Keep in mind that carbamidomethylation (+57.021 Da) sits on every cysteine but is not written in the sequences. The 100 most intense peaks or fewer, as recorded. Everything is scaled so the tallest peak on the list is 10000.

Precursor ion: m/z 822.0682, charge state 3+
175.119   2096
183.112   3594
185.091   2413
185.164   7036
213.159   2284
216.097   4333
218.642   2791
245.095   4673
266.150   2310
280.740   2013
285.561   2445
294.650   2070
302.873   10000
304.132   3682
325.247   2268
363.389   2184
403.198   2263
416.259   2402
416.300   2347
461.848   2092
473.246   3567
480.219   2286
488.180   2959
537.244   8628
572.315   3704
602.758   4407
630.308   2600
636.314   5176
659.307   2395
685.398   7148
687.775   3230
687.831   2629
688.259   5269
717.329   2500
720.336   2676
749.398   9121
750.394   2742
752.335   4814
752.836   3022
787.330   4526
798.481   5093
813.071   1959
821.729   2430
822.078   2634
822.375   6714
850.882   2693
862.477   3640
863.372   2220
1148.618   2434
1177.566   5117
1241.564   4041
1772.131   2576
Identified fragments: y1 at 175.119, b2 at 245.095, y5-CH4SO at 473.246, y4 at 480.219, b4 at 488.180, y5 at 537.244, y6-CH4SO at 572.315, b11++ at 602.758, y6 at 636.314, b12++ at 659.307, y7-CH4SO at 685.398, b6 at 688.259, y7 at 749.398, b14++ at 752.335, b14++ M+1 at 752.836, b7 at 787.330, y8-CH4SO at 798.481, y8 at 862.477
First choice: [Acetyl]-AMQDAEVSKSDIGEVILVGGM[Oxidation]TR - 0.90
Formula: C102H174N28O38S2
Precursor error: -6.4 ppm
Cleavages seen: 13 of 22
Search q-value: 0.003
Protein match: Stress-70 protein, mitochondrial (Hspa9, P38647)
Protein's organism: Mus musculus
Neutral mass: 2463.183 Da
Order taken from the database: A1-M2, Q3-D4, A5-E6, S8-D11, G13-E14, G20-T22

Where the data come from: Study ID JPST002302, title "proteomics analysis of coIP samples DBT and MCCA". The biological material was derived from Mus musculus. Experimental condition: genotype: wild type; treatment: anti-MCCA antibody pull-down. The digesting enzyme was trypsin. Mass spectrometer: Q Exactive. Fragmentation method: HCD.